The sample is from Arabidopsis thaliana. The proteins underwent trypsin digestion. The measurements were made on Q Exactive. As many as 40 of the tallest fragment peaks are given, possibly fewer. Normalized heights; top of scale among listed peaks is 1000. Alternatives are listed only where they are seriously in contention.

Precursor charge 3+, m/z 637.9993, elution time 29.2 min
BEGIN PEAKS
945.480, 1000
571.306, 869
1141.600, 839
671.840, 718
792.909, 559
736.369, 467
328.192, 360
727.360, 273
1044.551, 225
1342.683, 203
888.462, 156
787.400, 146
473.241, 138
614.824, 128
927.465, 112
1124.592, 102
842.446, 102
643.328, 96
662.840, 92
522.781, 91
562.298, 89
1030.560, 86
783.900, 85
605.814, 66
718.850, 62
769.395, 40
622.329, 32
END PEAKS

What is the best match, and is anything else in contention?
DLVLEGGSPVGTDNGKTPR
Probability correct: 99%
Lower-ranked matches: -

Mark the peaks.
328.192 b3, 473.241 y9(2+), 522.781 y10(2+), 562.298 y11-H2O(2+), 571.306 y11(2+), 605.814 y12-H2O(2+), 614.824 y12(2+), 643.328 y13(2+), 662.840 y14-H2O(2+), 671.840 y14(2+), 727.360 y15-H2O(2+), 736.369 y15(2+), 769.395 y7-H2O, 783.900 y16-H2O(2+), 787.400 y7, 792.909 y16(2+), 842.446 y17(2+), 888.462 y8, 927.465 y9-H2O, 945.480 y9, 1044.551 y10, 1124.592 y11-NH3, 1141.600 y11, 1342.683 y14

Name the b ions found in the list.
b3.

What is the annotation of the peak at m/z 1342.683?
Peak m/z 1342.683 -> y14: the last 14 residues (GGSPVGTDNGKTPR), charge 1+.

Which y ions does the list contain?
y7, y8, y9, y10, y11, y12, y13, y14, y15, y16 and y17.

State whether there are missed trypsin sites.
1, located after K16.